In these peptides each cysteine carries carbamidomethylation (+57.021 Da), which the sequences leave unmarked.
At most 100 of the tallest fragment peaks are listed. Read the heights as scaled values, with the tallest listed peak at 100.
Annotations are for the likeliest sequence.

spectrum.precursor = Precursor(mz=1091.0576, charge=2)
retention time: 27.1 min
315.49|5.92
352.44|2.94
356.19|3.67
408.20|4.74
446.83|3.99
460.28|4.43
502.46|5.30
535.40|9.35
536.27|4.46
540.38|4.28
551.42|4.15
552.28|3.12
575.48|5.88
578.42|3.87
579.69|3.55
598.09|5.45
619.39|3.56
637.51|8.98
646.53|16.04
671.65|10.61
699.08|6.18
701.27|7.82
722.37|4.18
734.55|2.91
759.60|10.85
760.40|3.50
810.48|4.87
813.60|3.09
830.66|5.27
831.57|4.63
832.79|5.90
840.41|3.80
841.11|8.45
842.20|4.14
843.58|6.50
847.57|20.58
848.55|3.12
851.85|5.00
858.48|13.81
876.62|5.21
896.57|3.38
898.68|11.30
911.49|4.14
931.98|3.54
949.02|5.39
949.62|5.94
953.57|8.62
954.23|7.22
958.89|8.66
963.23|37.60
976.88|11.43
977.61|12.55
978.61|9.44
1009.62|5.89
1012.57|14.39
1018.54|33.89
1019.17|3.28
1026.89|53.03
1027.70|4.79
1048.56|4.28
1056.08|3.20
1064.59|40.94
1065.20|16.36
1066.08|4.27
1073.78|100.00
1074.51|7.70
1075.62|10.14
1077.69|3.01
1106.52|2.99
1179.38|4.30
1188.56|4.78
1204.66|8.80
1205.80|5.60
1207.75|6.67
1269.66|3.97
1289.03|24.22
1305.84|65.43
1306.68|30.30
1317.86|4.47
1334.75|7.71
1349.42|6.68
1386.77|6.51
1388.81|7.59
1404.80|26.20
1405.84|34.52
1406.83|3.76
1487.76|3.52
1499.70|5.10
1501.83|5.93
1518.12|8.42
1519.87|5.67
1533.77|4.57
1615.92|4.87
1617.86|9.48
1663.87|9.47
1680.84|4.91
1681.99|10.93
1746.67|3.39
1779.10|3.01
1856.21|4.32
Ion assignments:
m/z 619.39: y6
m/z 847.57: y9 +NGG
m/z 1075.62: y11 +VE
m/z 1204.66: y12 +E
m/z 1305.84: y13 +T
m/z 1404.80: y14 +V
m/z 841.11: y16++ +YL
m/z 898.68: y17++ +D
m/z 1026.89: y20++ +KGA
m/z 876.62: b8
m/z 977.61: b9 +T
m/z 1106.52: b10 +E
m/z 1334.75: b12 +VE
m/z 1386.77: y14-H2O
m/z 1663.87: y16-NH3
m/z 953.57: y19-H2O++
m/z 646.53: b6-H2O
m/z 858.48: b8-H2O
m/z 1487.76: b14-H2O
m/z 949.62: a9
m/z 759.60: y15++ or b7-H2O
m/z 978.61: b9 M+1
m/z 1306.68: y13 M+1
Top hit: EKGADYLVTEVENGGSLGSKK
Certainty: confident
Could also be: none in contention
PTMs: none | Monoisotopic mass: 2180.0961 Da | Mass error: +2.1 ppm | Bonds covered: 9 of 20 | Order not shown by the fragments: K2-A4, Y6-L7, V11-E12, N13-G15, S16-K21

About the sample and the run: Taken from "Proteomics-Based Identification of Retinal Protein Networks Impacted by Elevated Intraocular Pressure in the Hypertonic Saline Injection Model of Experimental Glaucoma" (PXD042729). Organism(s): Rattus norvegicus. Conditions of this sample: strain: Brown Norway; material: retina. The peptides result from digestion with trypsin. The experiment used LTQ Orbitrap Velos as its mass spectrometer. Fragment m/z values are accurate only to about 0.5.